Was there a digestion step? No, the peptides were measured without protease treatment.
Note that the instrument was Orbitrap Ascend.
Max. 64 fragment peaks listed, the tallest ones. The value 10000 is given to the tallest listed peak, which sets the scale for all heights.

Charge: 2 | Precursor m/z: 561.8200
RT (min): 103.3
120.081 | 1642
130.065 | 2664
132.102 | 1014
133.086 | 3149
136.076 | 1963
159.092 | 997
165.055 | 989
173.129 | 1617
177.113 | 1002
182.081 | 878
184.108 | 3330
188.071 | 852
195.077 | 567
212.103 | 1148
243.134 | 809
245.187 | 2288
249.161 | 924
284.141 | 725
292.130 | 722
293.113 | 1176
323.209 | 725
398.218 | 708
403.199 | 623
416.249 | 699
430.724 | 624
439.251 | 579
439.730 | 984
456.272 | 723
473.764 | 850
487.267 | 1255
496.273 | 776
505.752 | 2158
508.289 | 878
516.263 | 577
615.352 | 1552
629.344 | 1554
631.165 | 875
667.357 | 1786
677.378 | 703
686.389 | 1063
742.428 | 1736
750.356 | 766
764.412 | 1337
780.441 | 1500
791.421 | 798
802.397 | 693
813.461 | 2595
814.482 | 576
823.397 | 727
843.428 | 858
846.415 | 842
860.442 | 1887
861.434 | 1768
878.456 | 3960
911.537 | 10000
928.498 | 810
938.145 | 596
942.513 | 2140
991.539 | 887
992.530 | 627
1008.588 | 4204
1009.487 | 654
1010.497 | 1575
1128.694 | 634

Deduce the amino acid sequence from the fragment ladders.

Precursor (2+) at m/z 561.8200: neutral mass 1121.625 Da.

y series, read from the C-terminus, starting from water plus a proton (19.018):
y1 132.102: +113.084 = L/I
y2 245.187: +113.085 = L/I
y? 615.352: +370.165 = a stretch that the mass alone does not identify
y? 686.389: +71.037 = A
y? 814.482: +128.093 = K
y? 911.537: +97.055 = P
y? 1008.588: +97.051 = P
From the last y ion up to MH+: 114.04 = N

b series (read from the N-terminus; start 1.007, a proton):
b2 212.103: +211.096 = perhaps N + P (order unknown)
b? 508.289: +296.186 = a stretch that the mass alone does not identify
b? 791.421: +283.132 = perhaps P + W (order unknown)
b? 878.456: +87.035 = S
b? 991.539: +113.083 = L/I
MH+ less water exceeds the last b ion by 113.08, corresponding to L/I

That gives NPPKA[283.132 Da]SLL; these steps do not settle the rest. L is written for L/I.

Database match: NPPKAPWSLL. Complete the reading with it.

The gap of 283.132 is PW, calculated 283.132.
Peptide mass: 1121.623 Da (calculated).

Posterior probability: 99%
Explained peaks:
ion	m/z
y1	132.102
y2	245.187
y5	615.352
y6	686.389
y7	814.482
y8	911.537
y8++	456.272
y9	1008.588
b2	212.103
b5	508.289
b7	791.421
b8	878.456
b8++	439.730
b9	991.539
b9++	496.273
b2-NH3	195.077
b3-NH3	292.130
b8-H2O	860.442
b8-NH3	861.434
b8-H2O++	430.724
b9-H2O++	487.267
a2	184.108
int PW	284.141
int PPK	323.209
int PKAPWS	667.357
int PPKAPW	677.378
imm W	159.092